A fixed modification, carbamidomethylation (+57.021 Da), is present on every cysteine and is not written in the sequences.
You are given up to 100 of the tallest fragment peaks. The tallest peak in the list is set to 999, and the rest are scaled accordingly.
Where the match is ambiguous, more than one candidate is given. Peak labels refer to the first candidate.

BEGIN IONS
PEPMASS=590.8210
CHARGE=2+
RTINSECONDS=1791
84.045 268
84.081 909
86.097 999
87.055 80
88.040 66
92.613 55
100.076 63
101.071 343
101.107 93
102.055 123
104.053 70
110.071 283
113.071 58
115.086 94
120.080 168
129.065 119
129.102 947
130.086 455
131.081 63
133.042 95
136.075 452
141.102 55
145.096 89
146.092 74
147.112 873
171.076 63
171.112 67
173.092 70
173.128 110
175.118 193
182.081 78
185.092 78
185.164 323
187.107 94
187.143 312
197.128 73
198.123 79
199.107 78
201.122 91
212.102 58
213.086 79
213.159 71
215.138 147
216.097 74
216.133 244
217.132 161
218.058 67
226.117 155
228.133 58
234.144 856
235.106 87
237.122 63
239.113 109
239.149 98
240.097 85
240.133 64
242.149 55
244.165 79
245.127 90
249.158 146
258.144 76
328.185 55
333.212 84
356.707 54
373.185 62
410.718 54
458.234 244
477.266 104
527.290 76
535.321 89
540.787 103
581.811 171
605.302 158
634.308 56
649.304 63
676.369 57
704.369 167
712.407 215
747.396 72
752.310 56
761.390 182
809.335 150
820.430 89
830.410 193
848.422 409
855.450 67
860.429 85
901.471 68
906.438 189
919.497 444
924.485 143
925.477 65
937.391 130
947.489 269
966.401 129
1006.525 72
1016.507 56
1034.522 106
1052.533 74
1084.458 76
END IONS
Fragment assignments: Imm-K-NH3 (84.081) | Imm-D (88.040) | Imm-K (101.107) | Imm-F (120.080) | y1-H2O+ (129.102) | y1-NH3+ (130.086) | y1+ (147.112) | y2-H2O+ (216.133) | y2+ (234.144) | b2-NH3+ (239.149) | y3+ (333.212) | b4+ (458.234) | y5+ (477.266) | p-H2O++ (581.811) | b5+ (605.302) | b6+ (704.369) | b7+ (761.390) | a8+ (820.430) | b8-H2O+ (830.410) | b8+ (848.422) | a9+ (919.497) | b9+ (947.489) | a10+ (1006.525) | b10-H2O+ (1016.507) | b10+ (1034.522)
Call: VRSDFVGSVSK
ID confidence: secure
Modifications: none | Elemental formula: C51H85N15O17 | Precursor error: +2.3 ppm | Share of listed intensity explained: 45% | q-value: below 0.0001 | Observed mass: 1179.627 Da | Order not shown by the fragments: V1-D4

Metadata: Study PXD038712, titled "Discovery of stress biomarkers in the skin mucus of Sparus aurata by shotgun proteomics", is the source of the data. The sample comes from Sparus aurata. Recorded for this sample: material: skin mucus; treatment: hypoxia. enzyme=trypsin. MS/MS acquired on Q Exactive.